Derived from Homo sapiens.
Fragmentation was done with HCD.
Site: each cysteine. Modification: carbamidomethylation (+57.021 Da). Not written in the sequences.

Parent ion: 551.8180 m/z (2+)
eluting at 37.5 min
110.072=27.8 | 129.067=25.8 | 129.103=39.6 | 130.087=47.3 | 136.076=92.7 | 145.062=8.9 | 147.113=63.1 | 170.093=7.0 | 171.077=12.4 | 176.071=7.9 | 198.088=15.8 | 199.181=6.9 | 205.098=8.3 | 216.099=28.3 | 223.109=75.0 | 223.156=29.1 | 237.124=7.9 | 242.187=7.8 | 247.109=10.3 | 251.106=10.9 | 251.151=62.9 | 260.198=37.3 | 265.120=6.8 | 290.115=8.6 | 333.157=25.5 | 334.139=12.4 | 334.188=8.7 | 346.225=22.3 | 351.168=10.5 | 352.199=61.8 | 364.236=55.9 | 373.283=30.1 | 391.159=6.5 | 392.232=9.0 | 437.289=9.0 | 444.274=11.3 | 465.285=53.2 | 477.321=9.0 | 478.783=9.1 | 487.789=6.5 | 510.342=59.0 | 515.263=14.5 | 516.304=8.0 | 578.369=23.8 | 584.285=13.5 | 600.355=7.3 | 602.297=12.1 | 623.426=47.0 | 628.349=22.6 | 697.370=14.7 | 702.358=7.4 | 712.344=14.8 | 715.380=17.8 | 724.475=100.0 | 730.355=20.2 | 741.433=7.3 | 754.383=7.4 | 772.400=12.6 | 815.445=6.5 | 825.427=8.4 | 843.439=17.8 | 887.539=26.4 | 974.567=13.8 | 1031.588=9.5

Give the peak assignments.
mz,ion
147.113,y1
260.198,y2
373.283,y3
510.342,y4
623.426,y5
724.475,y6
887.539,y7
444.274,y7++
974.567,y8
487.789,y8++
1031.588,y9
516.304,y9++
129.067,b2
216.099,b3
730.355,b7
843.439,b8
129.103,y1-H2O
130.087,y1-NH3
242.187,y2-H2O
478.783,y8-H2O++
198.088,b3-H2O
712.344,b7-H2O
825.427,b8-H2O
702.358,a7
815.445,a8
145.062,internal GS
223.109,internal SY-CO
223.156,internal LH-CO
237.124,internal YT-CO
247.109,internal YT-H2O
251.106,internal SY
251.151,internal LH
265.120,internal YT
334.188,internal TLH-H2O
352.199,internal TLH
364.236,internal LHI
465.285,internal TLHI
477.321,internal LHII
515.263,internal YTLH
110.072,imm H
136.076,imm Y

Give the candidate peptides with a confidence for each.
{"AGSYTLHIIK": "99%"}

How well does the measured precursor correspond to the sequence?
With a calculated m/z of 551.8164, the error comes to +2.9 ppm.

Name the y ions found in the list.
y1, y2, y3, y4, y5, y6, y7, y8 and y9.

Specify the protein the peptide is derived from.
Pregnancy-specific beta-1-glycoprotein 11 (PSG11, Q9UQ72), residues 117 to 126 (other genes whose proteins hold it: 5).